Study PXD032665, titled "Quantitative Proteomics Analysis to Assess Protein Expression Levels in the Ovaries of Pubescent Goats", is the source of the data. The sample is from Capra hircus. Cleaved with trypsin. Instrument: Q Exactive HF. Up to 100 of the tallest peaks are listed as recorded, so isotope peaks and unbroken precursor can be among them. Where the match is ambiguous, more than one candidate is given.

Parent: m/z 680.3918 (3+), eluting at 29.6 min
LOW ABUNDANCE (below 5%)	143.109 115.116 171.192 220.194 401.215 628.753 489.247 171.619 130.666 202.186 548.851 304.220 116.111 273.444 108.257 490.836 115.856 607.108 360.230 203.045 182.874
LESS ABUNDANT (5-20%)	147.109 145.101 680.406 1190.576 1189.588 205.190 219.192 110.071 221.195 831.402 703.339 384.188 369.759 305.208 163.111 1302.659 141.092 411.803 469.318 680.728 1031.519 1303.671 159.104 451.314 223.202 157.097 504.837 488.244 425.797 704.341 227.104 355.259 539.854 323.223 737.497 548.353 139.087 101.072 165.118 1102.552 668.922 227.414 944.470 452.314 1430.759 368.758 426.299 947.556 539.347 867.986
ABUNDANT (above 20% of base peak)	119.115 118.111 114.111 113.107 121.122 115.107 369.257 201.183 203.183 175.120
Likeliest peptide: [+304.2054]-K[+304.2054]ISASLQSQSPER (prob. 99%)
Mods: an iTRAQ 8-plex tag on the N-terminus and an iTRAQ 8-plex tag on K1; Elemental formula: C73[13C]14H151N25[15N]2O28; Mass error: -4.7 ppm; Cleavages seen: 10 of 12; Precursor neutral mass: 2038.154 Da; Residues the ladder does not order: S8-Q9, P11-E12
Explained peaks:
ion	m/z
immonium Q	101.07
reporter	113.11
reporter	114.11
reporter	115.11
reporter	115.12
reporter	116.11
reporter	118.11
reporter	119.12
reporter	121.12
y1	175.12
b1^2	369.26
b1^2 iso1	369.76
y3-NH3	384.19
y3	401.22
b2^2	425.80
b2^2 iso1	426.30
b3^2	469.32
y4	488.24
y4 iso1	489.25
b4^2	504.84
b5-H2O^2	539.35
b5-H2O^2 iso1	539.85
b5^2	548.35
b5^2 iso1	548.85
b7^2	668.92
y6	703.34
y6 iso1	704.34
y7	831.40
y8	944.47
y9	1031.52
y10	1102.55
y11	1189.59
y12	1302.66
y12 iso1	1303.67